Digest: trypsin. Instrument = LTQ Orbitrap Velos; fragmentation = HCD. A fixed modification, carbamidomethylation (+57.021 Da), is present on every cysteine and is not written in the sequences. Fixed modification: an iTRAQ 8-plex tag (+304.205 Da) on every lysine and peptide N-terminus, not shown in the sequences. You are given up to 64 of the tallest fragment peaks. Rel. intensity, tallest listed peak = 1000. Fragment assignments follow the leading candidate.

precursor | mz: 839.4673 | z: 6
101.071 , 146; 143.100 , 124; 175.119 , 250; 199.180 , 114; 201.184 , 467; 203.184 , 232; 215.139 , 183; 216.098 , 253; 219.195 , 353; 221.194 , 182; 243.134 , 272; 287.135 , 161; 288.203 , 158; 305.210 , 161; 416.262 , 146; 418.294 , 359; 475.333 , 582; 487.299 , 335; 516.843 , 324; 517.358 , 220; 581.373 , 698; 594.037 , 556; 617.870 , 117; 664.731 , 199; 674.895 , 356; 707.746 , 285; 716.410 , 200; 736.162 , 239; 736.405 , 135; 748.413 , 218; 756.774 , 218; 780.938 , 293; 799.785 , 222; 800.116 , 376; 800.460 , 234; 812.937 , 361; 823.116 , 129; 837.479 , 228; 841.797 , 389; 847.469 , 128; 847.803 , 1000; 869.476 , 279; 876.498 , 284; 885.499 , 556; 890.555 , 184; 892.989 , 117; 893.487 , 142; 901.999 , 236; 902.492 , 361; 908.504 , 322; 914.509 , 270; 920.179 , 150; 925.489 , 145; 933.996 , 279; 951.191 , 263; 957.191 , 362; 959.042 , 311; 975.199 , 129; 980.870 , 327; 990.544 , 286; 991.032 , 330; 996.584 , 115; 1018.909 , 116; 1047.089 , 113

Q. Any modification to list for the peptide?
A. Yes. To report: oxidation on M25.

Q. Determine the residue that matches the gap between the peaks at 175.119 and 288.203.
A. The separation is 113.084, consistent with leucine or isoleucine (L/I) at residue mass 113.084.

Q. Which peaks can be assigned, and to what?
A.
y1	175.119
y2	288.203
y3	416.262
y4	487.299
y6++	516.843
y8++	617.870
y9++	674.895
y10++	748.413
y11++	812.937
y12++	869.476
y13++	933.996
y14++	990.544
y15++	1047.089
b1	418.294
b2	517.358
b3++	475.333
b15+++	847.469
y10-CH4SO++	716.410
y11-CH4SO++	780.938
y12-CH4SO++	837.479
y13-CH4SO++	901.999
y13-NH3++	925.489
internal-SQA	287.135
Q immonium	101.071
cleaved tag	305.210
y13-CH4SO++ M+1	902.492
y14++ M+1	991.032

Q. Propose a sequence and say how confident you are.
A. IVKPNGEKPDEFESGISQALLELEM(ox)NSDLKAQLR
Confidence: confident, 99%

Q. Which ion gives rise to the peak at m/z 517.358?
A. The identity of the m/z 517.358 peak is b2: the first 2 residues (IV), charge 1+.

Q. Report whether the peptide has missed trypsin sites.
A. 1 skipped, after K30.